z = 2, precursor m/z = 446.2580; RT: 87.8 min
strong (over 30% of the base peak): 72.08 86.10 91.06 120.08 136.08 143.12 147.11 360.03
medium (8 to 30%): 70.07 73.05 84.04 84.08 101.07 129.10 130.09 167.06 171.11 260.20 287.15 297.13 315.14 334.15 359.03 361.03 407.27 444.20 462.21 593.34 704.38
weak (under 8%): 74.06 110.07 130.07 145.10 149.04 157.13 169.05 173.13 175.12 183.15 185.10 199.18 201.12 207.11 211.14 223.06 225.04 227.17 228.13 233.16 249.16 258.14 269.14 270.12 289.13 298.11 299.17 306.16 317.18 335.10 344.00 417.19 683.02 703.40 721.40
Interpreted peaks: 147.11 (y1 +K), 260.20 (y2 +I), 407.27 (y3 +F), 593.34 (y4 +W), 721.40 (y5 +Q), 171.11 (b2 +AV), 299.17 (b3 +Q), 129.10 (y1-H2O), 130.09 (y1-NH3), 704.38 (y5-NH3), 143.12 (a2), 228.13 (internal VQ), 287.15 (internal QW-CO), 306.16 (internal WF-CO), 315.14 (internal QW), 334.15 (internal WF), 462.21 (internal QWF), 72.08 (imm. V), 84.04 (imm. Q-NH3), 84.08 (imm. K-NH3), 86.10 (imm. L/I), 101.07 (imm. Q), 120.08 (imm. F)
Likeliest peptide: AVQWFIK
Est. probability: 99%
Formula: C45H66N10O9
Precursor error: +0.0 ppm
Backbone bonds with an ion: 5 of 6
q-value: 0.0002
Source protein: Usp domain-containing protein (A0A5K4FGW4)
Residues: 23-29
Residues the ladder does not order: A1-V2

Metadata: Sample species: Schistosoma mansoni. Conditions of this sample: material: male head; time: adult, 45 days after mouse infection; sex: male. Enzyme used for proteolysis: trypsin.